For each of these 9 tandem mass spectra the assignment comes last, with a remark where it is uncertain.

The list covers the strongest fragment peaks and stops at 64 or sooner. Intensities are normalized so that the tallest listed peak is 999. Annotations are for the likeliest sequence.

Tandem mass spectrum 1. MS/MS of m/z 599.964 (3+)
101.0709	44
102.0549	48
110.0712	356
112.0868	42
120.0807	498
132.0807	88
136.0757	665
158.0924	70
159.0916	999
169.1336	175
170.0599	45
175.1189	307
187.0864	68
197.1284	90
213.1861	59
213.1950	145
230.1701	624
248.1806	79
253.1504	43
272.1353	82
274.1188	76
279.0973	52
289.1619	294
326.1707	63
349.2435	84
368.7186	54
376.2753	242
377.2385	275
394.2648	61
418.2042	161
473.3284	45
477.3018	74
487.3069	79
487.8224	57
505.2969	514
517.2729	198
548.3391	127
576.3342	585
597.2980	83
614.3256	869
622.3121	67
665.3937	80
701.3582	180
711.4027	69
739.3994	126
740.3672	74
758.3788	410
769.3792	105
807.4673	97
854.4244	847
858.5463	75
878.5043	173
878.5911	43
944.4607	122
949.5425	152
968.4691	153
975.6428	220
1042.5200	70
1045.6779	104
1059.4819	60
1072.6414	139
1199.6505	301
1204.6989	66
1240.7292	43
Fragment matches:
* 175.12 = y1
* 289.16 = y2
* 418.20 = y3
* 517.27 = y4
* 614.33 = y5
* 701.36 = y6
* 758.38 = y7
* 944.46 = y8
* 1059.48 = y9
* 377.24 = b1
* 505.30 = b2
* 576.33 = b3
* 739.40 = b4
* 854.42 = b5
* 158.09 = y1-NH3
* 272.14 = y2-NH3
* 597.30 = y5-NH3
* 740.37 = y7-H2O
* 349.24 = a1
* 477.30 = a2
* 548.34 = a3
* 711.40 = a4
* 169.13 = internal-PV-CO
* 197.13 = internal-PV
* 279.10 = internal-YD
* 326.17 = internal-PVQ[Deamidated]
* 101.07 = imm. Q
* 112.09 = imm. R-NH3
* 120.08 = imm. F
* 136.08 = imm. Y
* 159.09 = imm. W
* 230.17 = intact tag
ID: [TMT6plex]-FQAYDWGSPVQ[Deamidated]NR
Assignment confidence: 98%
Alternatives: n/a
PTMs: a TMT 6/10/11-plex tag on the N-terminus and deamidation on Q11
Source protein: Gastric triacylglycerol lipase (LIPF, P07098)
Protein positions: 303-315

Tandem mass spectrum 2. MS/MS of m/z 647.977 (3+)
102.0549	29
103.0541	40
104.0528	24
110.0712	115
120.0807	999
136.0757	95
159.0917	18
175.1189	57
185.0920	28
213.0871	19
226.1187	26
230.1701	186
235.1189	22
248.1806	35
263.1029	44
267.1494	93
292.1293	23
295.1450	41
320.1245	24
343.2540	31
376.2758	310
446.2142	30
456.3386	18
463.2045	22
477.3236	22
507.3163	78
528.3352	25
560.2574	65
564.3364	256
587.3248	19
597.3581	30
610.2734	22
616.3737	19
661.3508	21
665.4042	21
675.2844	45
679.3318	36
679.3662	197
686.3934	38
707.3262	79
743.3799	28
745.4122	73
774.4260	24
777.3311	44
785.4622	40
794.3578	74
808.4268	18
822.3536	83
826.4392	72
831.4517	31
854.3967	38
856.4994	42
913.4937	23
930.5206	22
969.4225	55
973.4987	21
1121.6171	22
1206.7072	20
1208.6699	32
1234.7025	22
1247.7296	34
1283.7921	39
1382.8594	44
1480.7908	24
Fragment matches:
* 376.28 = y1
* 507.32 = y2
* 564.34 = y3
* 679.37 = y4
* 826.44 = y5
* 973.50 = y6
* 213.09 = b2
* 675.28 = b6
* 822.35 = b7
* 969.42 = b8
* 661.35 = y4-H2O
* 808.43 = y5-H2O
* 292.13 = b3-H2O
* 185.09 = a2
* 794.36 = a7
* 235.12 = internal-PH
* 263.10 = internal-FD
* 267.15 = internal-FF-CO
* 295.15 = internal-FF
* 320.12 = internal-FDG
* 446.21 = internal-PPHN
* 463.20 = internal-PHNN
* 560.26 = internal-PPHNN
* 610.27 = internal-PHNNF
* 707.33 = internal-PPHNNF
* 104.05 = imm. M
* 110.07 = imm. H
* 120.08 = imm. F
* 230.17 = intact tag
ID: DPPHNNFFFFDGMK[TMT6plex]
Assignment confidence: 99%
Alternatives: n/a
PTMs: a TMT 6/10/11-plex tag on K14
Source protein: SUMO-activating enzyme subunit 1 (SAE1, Q9UBE0)
Protein positions: 322-335

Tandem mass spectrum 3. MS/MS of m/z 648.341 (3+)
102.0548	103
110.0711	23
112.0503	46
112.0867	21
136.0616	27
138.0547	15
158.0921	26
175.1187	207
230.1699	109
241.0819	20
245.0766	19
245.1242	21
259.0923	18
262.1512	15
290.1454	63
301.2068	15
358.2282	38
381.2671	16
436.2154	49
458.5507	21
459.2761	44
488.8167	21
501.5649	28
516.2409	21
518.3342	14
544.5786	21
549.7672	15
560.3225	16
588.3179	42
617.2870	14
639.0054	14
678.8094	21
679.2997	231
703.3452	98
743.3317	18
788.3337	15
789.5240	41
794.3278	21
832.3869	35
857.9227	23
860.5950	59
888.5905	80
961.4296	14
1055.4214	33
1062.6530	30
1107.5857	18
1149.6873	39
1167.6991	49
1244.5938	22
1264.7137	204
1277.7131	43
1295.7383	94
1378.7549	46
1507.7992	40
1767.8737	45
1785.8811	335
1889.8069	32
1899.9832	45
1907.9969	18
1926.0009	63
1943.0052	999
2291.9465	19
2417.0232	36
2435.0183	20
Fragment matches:
* 175.12 = y1
* 262.15 = y2
* 436.22 = y4
* 679.30 = y7
* 794.33 = y8
* 1055.42 = y11
* 789.52 = b3
* 888.59 = b4
* 1062.65 = b6
* 1149.69 = b7
* 1264.71 = b8
* 1378.75 = b10
* 1507.80 = b11
* 158.09 = y1-NH3
* 245.12 = y2-NH3
* 860.60 = a4
* 1943.01 = parent
* 102.05 = imm. E
* 112.09 = imm. R-NH3
* 230.17 = intact tag
ID: [TMT6plex]-TK[TMT6plex]TVSSSN[Deamidated]GGESSSR
Assignment confidence: 99%
Alternatives: n/a
PTMs: a TMT 6/10/11-plex tag on the N-terminus, a TMT 6/10/11-plex tag on K2 and deamidation on N8
Source protein: PEST proteolytic signal-containing nuclear protein (PCNP, Q8WW12)
Protein positions: 33-47

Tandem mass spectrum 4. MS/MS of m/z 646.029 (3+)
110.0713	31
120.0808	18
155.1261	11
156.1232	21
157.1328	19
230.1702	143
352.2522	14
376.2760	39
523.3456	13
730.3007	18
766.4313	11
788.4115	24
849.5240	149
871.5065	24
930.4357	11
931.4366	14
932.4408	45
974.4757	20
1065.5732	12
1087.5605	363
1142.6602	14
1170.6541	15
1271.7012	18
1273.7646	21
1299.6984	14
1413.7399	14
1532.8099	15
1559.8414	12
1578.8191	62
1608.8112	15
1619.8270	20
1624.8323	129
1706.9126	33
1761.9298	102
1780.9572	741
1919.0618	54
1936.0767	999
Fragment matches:
* 376.28 = y1
* 523.35 = y2
* 766.43 = y4
* 974.48 = y6
* 1087.56 = y7
* 1559.84 = y9
* 849.52 = b3
* 1170.65 = b6
* 1299.70 = b7
* 1413.74 = b8
* 1142.66 = a6
* 1271.70 = a7
* 1936.08 = parent
* 120.08 = imm. F
* 230.17 = intact tag
ID: [TMT6plex]-FK[TMT6plex]DLGEENFK[TMT6plex] plus a sodium ion in place of a proton (+21.982 Da), site not determined
Assignment confidence: 90%
Alternatives: n/a
Source protein: Albumin (ALB, P02768)
Protein positions: 35-44

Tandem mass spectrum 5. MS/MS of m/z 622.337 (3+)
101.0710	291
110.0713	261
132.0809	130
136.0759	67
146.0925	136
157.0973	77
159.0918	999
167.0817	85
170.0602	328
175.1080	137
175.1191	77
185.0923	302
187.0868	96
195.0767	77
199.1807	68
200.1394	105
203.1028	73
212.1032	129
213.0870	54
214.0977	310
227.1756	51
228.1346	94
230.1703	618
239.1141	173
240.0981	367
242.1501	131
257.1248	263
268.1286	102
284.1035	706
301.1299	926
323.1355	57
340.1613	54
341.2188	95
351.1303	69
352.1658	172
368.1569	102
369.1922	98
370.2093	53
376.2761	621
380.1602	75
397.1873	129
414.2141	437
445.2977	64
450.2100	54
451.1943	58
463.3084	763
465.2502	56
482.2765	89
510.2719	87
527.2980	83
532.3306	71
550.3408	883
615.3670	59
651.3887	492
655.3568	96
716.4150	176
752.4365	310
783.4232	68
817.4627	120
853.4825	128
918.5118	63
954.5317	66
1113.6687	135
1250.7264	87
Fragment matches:
* 376.28 = y1
* 463.31 = y2
* 550.34 = y3
* 651.39 = y4
* 752.44 = y5
* 853.48 = y6
* 954.53 = y7
* 301.13 = b2
* 414.21 = b3
* 527.30 = b4
* 655.36 = b5
* 783.42 = b6
* 445.30 = y2-H2O
* 532.33 = y3-H2O
* 284.10 = b2-NH3
* 397.19 = b3-NH3
* 510.27 = b4-NH3
* 175.11 = internal-TT-CO
* 185.09 = internal-TT-H2O
* 199.18 = internal-LL-CO
* 200.14 = internal-NL-CO
* 203.10 = internal-TT
* 227.18 = internal-LL
* 228.13 = internal-NL
* 242.15 = internal-LQ
* 257.12 = internal-QQ
* 341.22 = internal-NLL
* 370.21 = internal-LQQ
* 101.07 = imm. Q
* 159.09 = imm. W
* 230.17 = intact tag
ID: WNLLQQQTTTTSSK[TMT6plex]
Assignment confidence: 99%
Alternatives: n/a
PTMs: a TMT 6/10/11-plex tag on K14
Source protein: Keratin, type II cytoskeletal 4 (KRT4, P19013)
Protein positions: 169-182

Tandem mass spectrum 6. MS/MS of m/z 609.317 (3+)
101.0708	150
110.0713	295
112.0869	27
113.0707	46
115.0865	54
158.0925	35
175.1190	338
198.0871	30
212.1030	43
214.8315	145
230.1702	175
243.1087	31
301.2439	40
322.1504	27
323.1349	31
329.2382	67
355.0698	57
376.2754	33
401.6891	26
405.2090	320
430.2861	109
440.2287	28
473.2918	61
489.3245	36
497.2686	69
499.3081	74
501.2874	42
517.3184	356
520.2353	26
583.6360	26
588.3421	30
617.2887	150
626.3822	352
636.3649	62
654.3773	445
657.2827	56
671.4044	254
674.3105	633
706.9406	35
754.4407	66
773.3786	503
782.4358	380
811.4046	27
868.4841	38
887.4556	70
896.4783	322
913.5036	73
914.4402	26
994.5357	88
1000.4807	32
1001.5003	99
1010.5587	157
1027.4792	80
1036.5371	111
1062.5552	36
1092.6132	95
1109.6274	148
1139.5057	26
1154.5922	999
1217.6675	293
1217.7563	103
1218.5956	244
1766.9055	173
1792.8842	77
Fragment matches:
* 175.12 = y1
* 405.21 = y3
* 520.24 = y4
* 617.29 = y5
* 674.31 = y6
* 773.38 = y7
* 329.24 = b1
* 430.29 = b2
* 517.32 = b3
* 654.38 = b4
* 782.44 = b5
* 158.09 = y1-NH3
* 657.28 = y6-NH3
* 1027.48 = y9-NH3
* 499.31 = b3-H2O
* 636.36 = b4-H2O
* 440.23 = b6-H2O++
* 1036.54 = b7-NH3
* 301.24 = a1
* 489.32 = a3
* 626.38 = a4
* 754.44 = a5
* 101.07 = imm. Q
* 110.07 = imm. H
* 112.09 = imm. R-NH3
* 230.17 = intact tag
ID: [TMT6plex]-VTSHQN[Deamidated]RVGPDTER
Assignment confidence: 85%
Alternatives: n/a
PTMs: a TMT 6/10/11-plex tag on the N-terminus and deamidation on N6
Source protein: Ubiquitin-like modifier-activating enzyme 1 (UBA1, P22314)
Protein positions: 545-558

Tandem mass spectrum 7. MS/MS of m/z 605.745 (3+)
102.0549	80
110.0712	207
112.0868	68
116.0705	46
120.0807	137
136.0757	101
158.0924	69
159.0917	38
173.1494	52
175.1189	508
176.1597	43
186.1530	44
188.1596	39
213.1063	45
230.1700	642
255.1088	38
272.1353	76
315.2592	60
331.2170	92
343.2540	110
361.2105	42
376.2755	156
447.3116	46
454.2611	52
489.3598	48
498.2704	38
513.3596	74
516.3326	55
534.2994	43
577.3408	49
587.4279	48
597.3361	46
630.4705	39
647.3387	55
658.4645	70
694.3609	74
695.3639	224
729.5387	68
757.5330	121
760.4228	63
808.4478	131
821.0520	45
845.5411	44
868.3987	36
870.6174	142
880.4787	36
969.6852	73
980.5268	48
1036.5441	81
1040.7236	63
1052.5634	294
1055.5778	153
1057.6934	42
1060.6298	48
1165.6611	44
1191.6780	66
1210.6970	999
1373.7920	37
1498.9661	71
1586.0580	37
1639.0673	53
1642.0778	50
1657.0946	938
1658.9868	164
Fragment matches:
* 175.12 = y1
* 331.22 = y3++
* 845.54 = y5
* 1057.69 = y7
* 587.43 = b1
* 658.46 = b2
* 757.53 = b3
* 870.62 = b4
* 969.69 = b5
* 1040.72 = b6
* 158.09 = y1-NH3
* 630.47 = a2
* 729.54 = a3
* 102.05 = imm. E
* 112.09 = imm. R-NH3
* 230.17 = intact tag
ID: [TMT6plex]-K[TMT6plex]AVLVALK[TMT6plex]ER at M+1
Assignment confidence: 99%
Alternatives: n/a
PTMs: a TMT 6/10/11-plex tag on the N-terminus, a TMT 6/10/11-plex tag on K1 and a TMT 6/10/11-plex tag on K8
Source protein: Valine--tRNA ligase (VARS1, P26640)
Protein positions: 638-647

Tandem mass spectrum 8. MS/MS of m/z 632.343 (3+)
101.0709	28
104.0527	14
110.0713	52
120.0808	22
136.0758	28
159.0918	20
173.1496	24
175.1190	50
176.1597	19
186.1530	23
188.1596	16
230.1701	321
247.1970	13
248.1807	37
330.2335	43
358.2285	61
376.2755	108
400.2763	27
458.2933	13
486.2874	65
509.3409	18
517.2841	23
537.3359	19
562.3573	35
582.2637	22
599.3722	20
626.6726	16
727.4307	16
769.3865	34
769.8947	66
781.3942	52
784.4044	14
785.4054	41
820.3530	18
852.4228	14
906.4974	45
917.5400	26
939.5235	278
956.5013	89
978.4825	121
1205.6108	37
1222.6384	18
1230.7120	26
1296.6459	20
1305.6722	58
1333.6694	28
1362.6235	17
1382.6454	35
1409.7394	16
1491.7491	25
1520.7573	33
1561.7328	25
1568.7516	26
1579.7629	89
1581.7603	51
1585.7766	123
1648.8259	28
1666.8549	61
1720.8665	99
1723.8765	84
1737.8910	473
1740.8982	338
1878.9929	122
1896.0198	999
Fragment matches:
* 376.28 = y1
* 562.36 = y2
* 917.54 = y5
* 1296.65 = y8
* 1409.74 = y9
* 358.23 = b1
* 486.29 = b2
* 599.37 = b3
* 727.43 = b4
* 978.48 = b6
* 1205.61 = b8
* 1333.67 = b9
* 1520.76 = y10-NH3
* 330.23 = a1
* 458.29 = a2
* 1305.67 = a9
* 626.67 = parent-NH3+++
* 101.07 = imm. Q
* 159.09 = imm. W
* 230.17 = intact tag
ID: [TMT6plex]-QQIQNDLNQWK[TMT6plex] and a sodium ion in place of a proton (+21.982 Da), position not fixed by the fragments
Assignment confidence: 40%
Alternatives: n/a

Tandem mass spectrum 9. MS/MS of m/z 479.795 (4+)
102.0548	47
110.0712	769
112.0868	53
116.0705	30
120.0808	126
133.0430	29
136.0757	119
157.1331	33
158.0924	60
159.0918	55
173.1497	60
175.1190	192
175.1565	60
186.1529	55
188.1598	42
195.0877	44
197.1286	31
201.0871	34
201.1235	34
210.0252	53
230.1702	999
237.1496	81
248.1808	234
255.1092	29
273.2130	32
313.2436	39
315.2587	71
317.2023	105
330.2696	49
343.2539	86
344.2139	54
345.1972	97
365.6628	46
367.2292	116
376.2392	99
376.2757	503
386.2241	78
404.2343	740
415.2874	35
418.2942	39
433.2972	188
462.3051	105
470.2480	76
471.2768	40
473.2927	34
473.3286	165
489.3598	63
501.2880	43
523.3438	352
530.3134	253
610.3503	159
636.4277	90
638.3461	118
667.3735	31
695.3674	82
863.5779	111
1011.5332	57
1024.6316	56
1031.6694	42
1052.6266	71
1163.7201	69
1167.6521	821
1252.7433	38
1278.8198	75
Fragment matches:
* 376.28 = y1
* 523.34 = y2
* 636.43 = y3
* 1278.82 = y7
* 317.20 = b1
* 404.23 = b2
* 501.29 = b3
* 638.35 = b4
* 695.37 = b5
* 1052.63 = b6
* 1167.65 = b7
* 386.22 = b2-H2O
* 376.24 = a2
* 473.29 = a3
* 610.35 = a4
* 667.37 = a5
* 1024.63 = a6
* 195.09 = internal-HG
* 415.29 = internal-GK[TMT6plex]
* 530.31 = internal-GK[TMT6plex]D
* 110.07 = imm. H
* 120.08 = imm. F
* 230.17 = intact tag
ID: [TMT6plex]-SSPHGK[TMT6plex]DLLFK[TMT6plex]
Assignment confidence: 99%
Alternatives: n/a
PTMs: a TMT 6/10/11-plex tag on the N-terminus, a TMT 6/10/11-plex tag on K6 and a TMT 6/10/11-plex tag on K11
Source protein: Serotransferrin (TF, P02787)
Protein positions: 305-315

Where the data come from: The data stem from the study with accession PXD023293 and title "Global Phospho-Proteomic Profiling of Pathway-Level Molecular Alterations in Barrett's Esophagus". Sample: Homo sapiens. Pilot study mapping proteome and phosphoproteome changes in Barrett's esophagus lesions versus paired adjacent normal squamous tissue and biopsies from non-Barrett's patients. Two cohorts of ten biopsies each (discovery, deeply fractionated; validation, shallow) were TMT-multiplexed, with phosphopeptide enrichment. Protease for the digest: trypsin. MS/MS acquired on Q Exactive HF-X. Fragments with a clear isotope pattern were recalculated as singly charged ions.